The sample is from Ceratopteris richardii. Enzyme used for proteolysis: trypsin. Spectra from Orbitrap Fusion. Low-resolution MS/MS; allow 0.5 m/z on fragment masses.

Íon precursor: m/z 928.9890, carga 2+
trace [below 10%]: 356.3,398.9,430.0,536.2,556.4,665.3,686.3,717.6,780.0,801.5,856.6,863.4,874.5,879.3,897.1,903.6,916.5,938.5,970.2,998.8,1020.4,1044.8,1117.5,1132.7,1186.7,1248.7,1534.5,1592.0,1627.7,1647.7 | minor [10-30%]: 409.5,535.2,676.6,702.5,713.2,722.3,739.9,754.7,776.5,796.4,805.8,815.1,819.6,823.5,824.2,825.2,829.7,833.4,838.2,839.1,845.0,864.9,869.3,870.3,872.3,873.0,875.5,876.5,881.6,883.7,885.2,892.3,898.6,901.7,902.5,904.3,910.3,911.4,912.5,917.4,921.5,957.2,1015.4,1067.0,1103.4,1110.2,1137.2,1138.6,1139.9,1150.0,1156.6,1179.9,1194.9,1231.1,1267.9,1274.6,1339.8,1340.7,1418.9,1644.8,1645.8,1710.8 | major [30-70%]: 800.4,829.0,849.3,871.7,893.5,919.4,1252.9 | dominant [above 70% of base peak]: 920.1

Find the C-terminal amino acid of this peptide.
Lysine, K.

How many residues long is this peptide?
19 residues.

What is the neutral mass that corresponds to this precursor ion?
The m/z less the proton mass (1.00728), all multiplied by 2, is 1855.963 Da.

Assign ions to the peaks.
- 901.7: y9
- 1274.6: y13
- 1418.9: y15 +GS
- 829.0: y17++ +HT
- 885.2: b9
- 1156.6: b12 +ASI
- 1710.8: b18
- 938.5: b10-H2O
- 1138.6: b12-H2O
- 920.1: parent-H2O++

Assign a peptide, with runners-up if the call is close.
* TVHTGSSNTASIPTAAITK - 99%

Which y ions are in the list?
y9, y13, y15 and y17.

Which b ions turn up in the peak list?
b9, b12 and b18.